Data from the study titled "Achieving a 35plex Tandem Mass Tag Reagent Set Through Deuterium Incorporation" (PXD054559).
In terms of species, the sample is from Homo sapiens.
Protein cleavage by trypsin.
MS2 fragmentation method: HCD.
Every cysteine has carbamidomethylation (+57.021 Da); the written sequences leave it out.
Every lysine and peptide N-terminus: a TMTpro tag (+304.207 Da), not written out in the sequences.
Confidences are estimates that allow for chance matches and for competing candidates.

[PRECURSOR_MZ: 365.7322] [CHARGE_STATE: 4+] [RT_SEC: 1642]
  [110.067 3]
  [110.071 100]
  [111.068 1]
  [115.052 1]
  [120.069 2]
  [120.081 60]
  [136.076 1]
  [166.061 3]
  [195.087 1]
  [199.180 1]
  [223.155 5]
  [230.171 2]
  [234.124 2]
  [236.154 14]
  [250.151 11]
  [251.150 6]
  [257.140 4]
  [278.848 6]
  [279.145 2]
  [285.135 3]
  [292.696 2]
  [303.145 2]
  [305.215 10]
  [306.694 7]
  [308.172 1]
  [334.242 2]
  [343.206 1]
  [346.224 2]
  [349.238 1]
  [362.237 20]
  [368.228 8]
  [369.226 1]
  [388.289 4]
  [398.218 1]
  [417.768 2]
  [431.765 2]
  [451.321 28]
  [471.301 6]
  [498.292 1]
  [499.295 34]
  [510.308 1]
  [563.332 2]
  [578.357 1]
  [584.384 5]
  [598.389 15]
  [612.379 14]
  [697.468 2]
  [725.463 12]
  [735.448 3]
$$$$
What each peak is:
- 451.321: y1+ +K
- 598.389: y2+ +F
- 735.448: y3+ +H
- 368.228: y3++
- 362.237: b1+ +G
- 499.295: b2+ +H
- 250.151: b2++
- 612.379: b3+ +I
- 306.694: b3++
- 725.463: b4+ +I
- 431.765: b5++ +H
- 334.242: a1+
- 471.301: a2+
- 584.384: a3+
- 697.468: a4+
- 223.155: internal-HI-CO
- 251.150: internal-HI
- 257.140: internal-HF-CO
- 285.135: internal-HF
- 398.218: internal-IHF
- 110.071: imm H
- 120.081: imm F
- 305.215: whole tag
Interpretation: GHIIHFK
How sure: confident, 99%
Elemental formula: C57[13C]14H112N14[15N]4O14 | Calculated mass: 1458.8956 Da | Precursor mass error: +2.8 ppm | Bonds covered: 6 of 6 | Taxon: Homo sapiens | Stretches of unproven order: none